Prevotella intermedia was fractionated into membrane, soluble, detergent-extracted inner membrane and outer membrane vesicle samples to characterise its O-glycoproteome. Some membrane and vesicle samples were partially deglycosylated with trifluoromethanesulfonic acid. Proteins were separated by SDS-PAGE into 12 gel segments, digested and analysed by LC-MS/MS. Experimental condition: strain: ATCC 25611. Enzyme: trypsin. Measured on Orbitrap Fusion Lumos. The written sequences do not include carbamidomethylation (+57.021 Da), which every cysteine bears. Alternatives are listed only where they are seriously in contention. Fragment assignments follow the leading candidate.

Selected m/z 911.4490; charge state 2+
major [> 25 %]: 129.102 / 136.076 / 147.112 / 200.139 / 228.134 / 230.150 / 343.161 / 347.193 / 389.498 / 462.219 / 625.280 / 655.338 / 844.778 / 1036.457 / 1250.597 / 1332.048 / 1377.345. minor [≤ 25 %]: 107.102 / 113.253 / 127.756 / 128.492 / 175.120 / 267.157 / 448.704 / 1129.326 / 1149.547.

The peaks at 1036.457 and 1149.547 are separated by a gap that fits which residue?
Gap 113.090: leucine or isoleucine (L/I), residue mass 113.084.

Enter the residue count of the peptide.
Peptide length = 15 residues.

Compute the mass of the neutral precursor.
1820.883 Da; that is (m/z − 1.00728) times 2.

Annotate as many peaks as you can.
129.102 y1-H2O, 136.076 imm Y, 147.112 y1, 200.139 a2, 228.134 b2, 230.150 TK internal, 343.161 b3, 347.193 y3, 462.219 y4, 625.280 y5, 655.338 b6-H2O, 1036.457 y8, 1149.547 y9, 1250.597 y10

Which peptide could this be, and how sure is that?
NLDTKTITFYYDAEK 0.99